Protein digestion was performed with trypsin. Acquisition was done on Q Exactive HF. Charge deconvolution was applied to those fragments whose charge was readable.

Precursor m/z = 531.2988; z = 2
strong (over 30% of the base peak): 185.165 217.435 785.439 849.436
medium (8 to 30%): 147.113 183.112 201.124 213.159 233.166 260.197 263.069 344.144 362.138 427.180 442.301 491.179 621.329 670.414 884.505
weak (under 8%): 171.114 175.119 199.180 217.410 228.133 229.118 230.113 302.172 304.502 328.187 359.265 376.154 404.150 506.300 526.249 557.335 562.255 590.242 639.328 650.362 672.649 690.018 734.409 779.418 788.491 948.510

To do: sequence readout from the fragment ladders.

Precursor neutral mass is 1060.583 Da (m/z 531.2988, charge state 2+).

y series | from C-terminus | start H2O + H+ (19.018):
y1 147.113: +128.095 = K
y2 260.197: +113.084 = L/I
y3 359.265: +99.068 = V
y4 506.300: +147.035 = M(+15.99)
y5 621.329: +115.029 = D
y6 734.409: +113.080 = L/I
y7 849.436: +115.027 = D
y8 948.510: +99.074 = V
Intact peptide (MH+) less the final y ion: 113.08 = L/I

From a start of one proton (1.007), the b ions read from the N-terminal end:
b2 213.159: +212.152 = a gap that could be L/I + V
b3 328.187: +115.028 = D

Spectrum assigned to LVDLDM[Oxidation]VLK (calc. 1060.584 Da). Note that the steps do not separate L from I.

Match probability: 0.99
Fragment matches: 185.17 [a2] | 785.44 [y7-64] | 849.44 [y7] | 213.16 [b2] | 491.18 [internal DLDM[Oxidation]] | 147.11 [y1] | 344.14 [internal DLD] | 260.20 [y2] | 884.51 [y8-64] | 621.33 [y5] | 362.14 [internal DM[Oxidation]V] | 442.30 [y4-64] | 670.41 [y6-64] | 734.41 [y6] | 328.19 [b3] | 948.51 [y8] | 359.27 [y3] | 506.30 [y4] | 376.15 [internal LDM[Oxidation]]